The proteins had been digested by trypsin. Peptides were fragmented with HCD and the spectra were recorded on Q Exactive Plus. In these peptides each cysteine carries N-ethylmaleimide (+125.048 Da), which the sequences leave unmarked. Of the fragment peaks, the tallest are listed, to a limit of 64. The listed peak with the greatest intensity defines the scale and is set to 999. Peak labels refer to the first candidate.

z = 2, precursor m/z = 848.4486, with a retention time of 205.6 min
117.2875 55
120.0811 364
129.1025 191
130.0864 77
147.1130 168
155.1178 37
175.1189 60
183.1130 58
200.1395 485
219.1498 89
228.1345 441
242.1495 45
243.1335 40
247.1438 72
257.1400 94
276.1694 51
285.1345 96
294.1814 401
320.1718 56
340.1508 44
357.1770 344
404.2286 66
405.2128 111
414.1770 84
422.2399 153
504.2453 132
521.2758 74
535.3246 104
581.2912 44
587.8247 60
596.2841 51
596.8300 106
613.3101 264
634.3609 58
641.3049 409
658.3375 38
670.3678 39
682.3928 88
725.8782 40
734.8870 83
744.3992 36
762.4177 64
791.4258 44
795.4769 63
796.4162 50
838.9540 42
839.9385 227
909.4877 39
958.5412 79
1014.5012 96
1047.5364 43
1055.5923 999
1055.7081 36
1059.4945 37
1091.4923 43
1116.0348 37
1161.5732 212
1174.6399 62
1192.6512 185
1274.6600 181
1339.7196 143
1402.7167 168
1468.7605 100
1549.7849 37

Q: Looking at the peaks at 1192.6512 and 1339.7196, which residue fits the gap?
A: Spacing 147.0684 -> phenylalanine (F), residue mass 147.0684.

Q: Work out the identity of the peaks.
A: 120.0811 Imm-F; 129.1025 y1-H2O; 130.0864 y1-NH3; 147.1130 y1; 200.1395 a2; 228.1345 b2; 242.1495 internal-IQ; 243.1335 internal-IE; 257.1400 internal-FH-CO; 276.1694 y2-H2O; 285.1345 internal-FH; 294.1814 y2; 340.1508 b3-NH3; 357.1770 b3; 404.2286 y3-H2O; 405.2128 y3-NH3; 414.1770 internal-EFH; 422.2399 y3; 504.2453 b4; 521.2758 internal-PYLF; 535.3246 y4; 581.2912 b9^2; 596.8300 y9^2; 613.3101 a5; 634.3609 internal-PYLFI; 641.3049 b5; 670.3678 y10^2; 682.3928 y5; 725.8782 y11-H2O^2; 734.8870 y11^2; 762.4177 internal-PYLFIQ; 791.4258 y12^2; 795.4769 y6; 839.9385 p-NH3^2; 958.5412 y7; 1014.5012 b8; 1055.5923 y8; 1161.5732 b9; 1192.6512 y9; 1274.6600 b10; 1339.7196 y10; 1402.7167 b11; 1468.7605 y11; 1549.7849 b12

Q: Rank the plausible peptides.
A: NIEFHPYLFIQFK (very strong)

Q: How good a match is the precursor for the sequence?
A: The m/z calculates to 848.4483, so the error is +0.3 ppm.